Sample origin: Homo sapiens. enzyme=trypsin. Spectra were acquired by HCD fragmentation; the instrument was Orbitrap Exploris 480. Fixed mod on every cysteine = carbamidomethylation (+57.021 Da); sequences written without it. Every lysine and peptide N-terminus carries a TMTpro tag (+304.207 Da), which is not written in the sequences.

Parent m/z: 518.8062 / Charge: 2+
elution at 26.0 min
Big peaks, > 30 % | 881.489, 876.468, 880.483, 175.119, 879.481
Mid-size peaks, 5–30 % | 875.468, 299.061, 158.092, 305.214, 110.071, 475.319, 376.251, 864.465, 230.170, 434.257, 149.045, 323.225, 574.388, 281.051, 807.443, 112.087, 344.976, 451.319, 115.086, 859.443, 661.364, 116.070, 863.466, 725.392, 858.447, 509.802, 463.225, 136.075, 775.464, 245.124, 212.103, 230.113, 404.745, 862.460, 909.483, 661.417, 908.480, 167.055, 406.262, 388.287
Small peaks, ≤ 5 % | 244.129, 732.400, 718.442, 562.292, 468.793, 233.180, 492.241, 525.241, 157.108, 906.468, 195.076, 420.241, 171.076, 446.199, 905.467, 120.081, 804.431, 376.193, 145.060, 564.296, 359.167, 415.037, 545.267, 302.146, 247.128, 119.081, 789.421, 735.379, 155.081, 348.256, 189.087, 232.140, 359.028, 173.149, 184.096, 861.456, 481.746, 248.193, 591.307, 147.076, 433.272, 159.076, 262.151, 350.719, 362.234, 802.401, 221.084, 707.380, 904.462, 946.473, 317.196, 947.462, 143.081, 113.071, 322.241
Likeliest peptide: AVVSGGSR (confidence 99%)
PTMs: only the fixed ones | Calculated mass: 1035.5997 Da | From protein: Keratin, type II cytoskeletal 2 epidermal (KRT2, P35908) | Protein positions: 27-34 | Taxon: Homo sapiens | Observed mass: 1035.598 Da
Matched peaks: 175.119 [y1]; 262.151 [y2]; 376.193 [y4]; 463.225 [y5]; 562.292 [y6]; 661.364 [y7]; 376.251 [b1]; 475.319 [b2]; 574.388 [b3]; 661.417 [b4]; 718.442 [b5]; 775.464 [b6]; 157.108 [y1-H2O]; 158.092 [y1-NH3]; 245.124 [y2-NH3]; 302.146 [y3-NH3]; 359.167 [y4-NH3]; 446.199 [y5-NH3]; 545.267 [y6-NH3]; 348.256 [a1]; 509.802 [prec-H2O(2+)]; 112.087 [immonium R-NH3]; 305.214 [cleaved tag]